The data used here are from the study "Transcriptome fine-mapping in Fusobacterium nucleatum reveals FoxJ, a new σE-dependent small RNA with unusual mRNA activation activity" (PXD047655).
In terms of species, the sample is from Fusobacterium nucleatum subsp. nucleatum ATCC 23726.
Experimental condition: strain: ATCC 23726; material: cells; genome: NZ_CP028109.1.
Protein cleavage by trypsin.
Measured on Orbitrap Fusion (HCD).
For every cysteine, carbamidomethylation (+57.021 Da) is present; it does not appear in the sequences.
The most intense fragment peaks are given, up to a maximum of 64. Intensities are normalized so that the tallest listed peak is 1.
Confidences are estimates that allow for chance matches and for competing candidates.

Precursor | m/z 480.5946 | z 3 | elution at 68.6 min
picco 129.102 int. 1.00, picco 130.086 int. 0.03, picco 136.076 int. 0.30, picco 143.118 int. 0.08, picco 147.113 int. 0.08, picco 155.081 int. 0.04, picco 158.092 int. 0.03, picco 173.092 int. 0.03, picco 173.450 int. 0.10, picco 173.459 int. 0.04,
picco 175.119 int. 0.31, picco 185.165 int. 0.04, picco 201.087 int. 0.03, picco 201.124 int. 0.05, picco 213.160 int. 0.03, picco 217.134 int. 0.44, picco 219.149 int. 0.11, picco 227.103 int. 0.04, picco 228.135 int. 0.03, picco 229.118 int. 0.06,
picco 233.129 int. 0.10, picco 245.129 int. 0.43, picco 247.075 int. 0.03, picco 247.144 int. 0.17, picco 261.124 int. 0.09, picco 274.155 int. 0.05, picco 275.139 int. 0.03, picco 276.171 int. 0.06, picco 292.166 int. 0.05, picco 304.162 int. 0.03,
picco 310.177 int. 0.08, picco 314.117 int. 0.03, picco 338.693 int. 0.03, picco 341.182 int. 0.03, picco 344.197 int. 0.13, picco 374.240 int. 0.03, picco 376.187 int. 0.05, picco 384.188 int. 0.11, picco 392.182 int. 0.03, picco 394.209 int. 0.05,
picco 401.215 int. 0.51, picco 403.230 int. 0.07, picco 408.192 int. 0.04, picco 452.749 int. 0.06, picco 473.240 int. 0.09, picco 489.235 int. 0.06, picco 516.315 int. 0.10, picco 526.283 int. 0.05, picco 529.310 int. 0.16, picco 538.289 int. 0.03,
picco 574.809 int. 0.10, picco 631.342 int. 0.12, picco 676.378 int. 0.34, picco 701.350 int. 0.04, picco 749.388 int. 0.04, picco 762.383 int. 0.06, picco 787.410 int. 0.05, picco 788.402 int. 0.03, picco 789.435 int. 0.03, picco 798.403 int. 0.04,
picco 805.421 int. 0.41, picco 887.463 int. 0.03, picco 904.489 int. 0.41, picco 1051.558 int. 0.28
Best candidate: KYPFVEFKPER, probability 0.99
Protein match: ABC transporter, ATP-binding protein (HMPREF0397_0640, D5RBQ5); Taxon: Fusobacterium nucleatum; Precursor neutral mass: 1438.762 Da
Labelled peaks:
- 136.076: imm. Y
- 158.092: y1-NH3
- 175.119: y1
- 201.124: int(VE-CO)
- 217.134: int(PF-CO)
- 219.149: int(FV-CO)
- 227.103: int(PE)
- 229.118: int(VE)
- 233.129: int(YP-CO)
- 245.129: int(PF)
- 247.144: int(FV)
- 261.124: int(YP)
- 274.155: b2-H2O
- 275.139: b2-NH3
- 276.171: int(FK)
- 292.166: b2
- 304.162: y2
- 338.693: y5++
- 344.197: int(PFV)
- 376.187: int(FVE)
- 384.188: y3-NH3
- 394.209: y6-H2O++
- 401.215: y3
- 408.192: int(YPF)
- 452.749: y7++
- 473.240: int(PFVE)
- 526.283: y8++
- 529.310: y4
- 574.809: y9++
- 676.378: y5
- 787.410: y6-H2O
- 788.402: y6-NH3
- 805.421: y6
- 887.463: y7-NH3
- 904.489: y7
- 1051.558: y8